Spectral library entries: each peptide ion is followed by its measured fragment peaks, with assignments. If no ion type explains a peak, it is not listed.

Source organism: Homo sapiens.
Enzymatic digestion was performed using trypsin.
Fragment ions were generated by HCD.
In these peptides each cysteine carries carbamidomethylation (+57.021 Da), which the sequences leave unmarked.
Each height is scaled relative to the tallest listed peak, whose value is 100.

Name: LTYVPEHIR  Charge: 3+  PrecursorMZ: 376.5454
750.425 ... 11 "y6"; 651.356 ... 100 "y5"; 634.329 ... 6 "y5-NH3"; 554.304 ... 15 "y4"
425.261 ... 24 "y3"; 364.159 ... 6 "PEH internal"; 326.182 ... 45 "y5^2"; 288.204 ... 6 "y2"
265.118 ... 34 "TY internal"; 263.139 ... 4 "YV internal"; 247.107 ... 8 "TY-H2O internal"; 237.122 ... 55 "TY-CO internal"
235.144 ... 33 "YV-CO internal"; 227.102 ... 5 "PE internal"; 215.139 ... 7 "b2"; 213.134 ... 4 "y3^2"
199.107 ... 7 "PE-CO internal"; 187.144 ... 21 "a2"; 175.119 ... 20 "y1"; 136.076 ... 52 "Y immonium"
110.071 ... 20 "H immonium"
Confidence: very high